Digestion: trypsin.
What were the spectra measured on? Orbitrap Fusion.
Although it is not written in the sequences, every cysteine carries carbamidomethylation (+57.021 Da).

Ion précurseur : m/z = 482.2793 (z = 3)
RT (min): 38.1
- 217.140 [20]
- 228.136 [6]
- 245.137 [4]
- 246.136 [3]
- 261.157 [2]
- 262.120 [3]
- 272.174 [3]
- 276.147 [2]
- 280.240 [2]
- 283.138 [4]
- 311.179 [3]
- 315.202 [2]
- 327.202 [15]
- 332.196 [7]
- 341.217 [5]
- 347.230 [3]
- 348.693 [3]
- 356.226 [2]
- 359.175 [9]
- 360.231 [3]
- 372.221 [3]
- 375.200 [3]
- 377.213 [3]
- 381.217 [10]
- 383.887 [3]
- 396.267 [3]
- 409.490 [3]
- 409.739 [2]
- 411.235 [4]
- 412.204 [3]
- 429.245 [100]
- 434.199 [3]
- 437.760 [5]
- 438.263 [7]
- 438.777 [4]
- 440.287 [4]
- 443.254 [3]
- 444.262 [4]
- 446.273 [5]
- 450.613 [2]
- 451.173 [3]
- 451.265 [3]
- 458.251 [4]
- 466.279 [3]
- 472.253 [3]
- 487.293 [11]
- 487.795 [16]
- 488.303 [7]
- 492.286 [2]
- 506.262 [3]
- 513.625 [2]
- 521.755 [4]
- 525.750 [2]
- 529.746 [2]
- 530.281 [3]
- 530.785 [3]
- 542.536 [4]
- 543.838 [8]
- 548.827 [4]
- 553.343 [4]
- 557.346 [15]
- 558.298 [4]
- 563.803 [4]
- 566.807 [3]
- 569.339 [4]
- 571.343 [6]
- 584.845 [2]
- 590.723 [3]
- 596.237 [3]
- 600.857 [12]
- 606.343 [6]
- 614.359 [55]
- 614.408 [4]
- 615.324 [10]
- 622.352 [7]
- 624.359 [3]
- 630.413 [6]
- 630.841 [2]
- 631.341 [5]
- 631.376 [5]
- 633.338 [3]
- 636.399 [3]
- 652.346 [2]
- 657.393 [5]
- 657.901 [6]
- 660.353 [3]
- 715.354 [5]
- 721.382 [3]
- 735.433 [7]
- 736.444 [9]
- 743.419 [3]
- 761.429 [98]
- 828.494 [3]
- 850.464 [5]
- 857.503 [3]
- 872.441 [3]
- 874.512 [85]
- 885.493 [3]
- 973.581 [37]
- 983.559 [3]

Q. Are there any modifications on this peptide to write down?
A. No, there is none to report.

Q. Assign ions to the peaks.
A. y4 = 332.196; y5 +P = 429.245; y6 +K = 557.346; y7 +G = 614.359; y8 +F = 761.429; y8++ = 381.217; y9 +L = 874.512; y9++ = 437.760; y10 +V = 973.581; y10++ = 487.293; y11++ +I = 543.838; y12++ +N = 600.857; y13++ +I = 657.393; b3 +MIN = 359.175; b4 +I = 472.253; a2 = 217.140; a4 = 444.262; internal-LF = 261.157; internal-PGAG = 283.138; internal-NIV = 327.202; internal-INI = 341.217; internal-INIV = 440.287; internal-LFGK = 446.273; y13++ iso1 = 657.901

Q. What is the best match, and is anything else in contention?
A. MINIVLFGKPGAGK (0.99)

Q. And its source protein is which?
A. Adenylate kinase (adk, A0A246GBQ8, Flavobacterium columnare), residues 1 to 14; the same sequence is also encoded elsewhere (other genes: 2).

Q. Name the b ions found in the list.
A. b3 and b4.